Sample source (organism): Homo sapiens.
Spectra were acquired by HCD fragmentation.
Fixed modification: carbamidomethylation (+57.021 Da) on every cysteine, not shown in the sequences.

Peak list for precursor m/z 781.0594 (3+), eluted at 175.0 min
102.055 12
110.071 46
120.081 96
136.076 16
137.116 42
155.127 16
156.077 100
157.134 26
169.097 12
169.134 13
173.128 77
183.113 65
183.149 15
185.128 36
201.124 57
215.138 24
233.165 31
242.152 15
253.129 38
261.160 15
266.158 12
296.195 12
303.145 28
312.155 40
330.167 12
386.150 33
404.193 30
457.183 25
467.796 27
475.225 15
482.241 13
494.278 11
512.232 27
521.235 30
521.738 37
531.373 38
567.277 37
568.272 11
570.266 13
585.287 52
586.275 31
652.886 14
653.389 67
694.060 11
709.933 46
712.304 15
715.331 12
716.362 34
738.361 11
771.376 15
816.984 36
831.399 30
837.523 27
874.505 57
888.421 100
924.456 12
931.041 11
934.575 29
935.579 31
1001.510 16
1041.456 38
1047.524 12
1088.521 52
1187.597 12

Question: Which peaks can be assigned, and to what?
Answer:
- 102.055: immonium E
- 110.071: immonium H
- 120.081: immonium F
- 156.077: y1
- 157.134: AL-28 internal
- 169.097: AP internal
- 173.128: a2
- 183.113: b2-18
- 185.128: AL internal
- 201.124: b2
- 242.152: LQ internal
- 303.145: y2
- 312.155: b3-18
- 330.167: b3
- 386.150: PCQ internal
- 404.193: y3
- 457.183: APCQ internal
- 475.225: y4
- 567.277: b6-18
- 570.266: PCQAL internal
- 585.287: b6
- 716.362: y6
- 831.399: y7
- 888.421: y8
- 1001.510: y9
- 1041.456: b10
- 1088.521: y10
- 1187.597: y11

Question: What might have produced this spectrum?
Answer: VTEPSAPCQALVSIGDLQATFH
Confidence: 0.99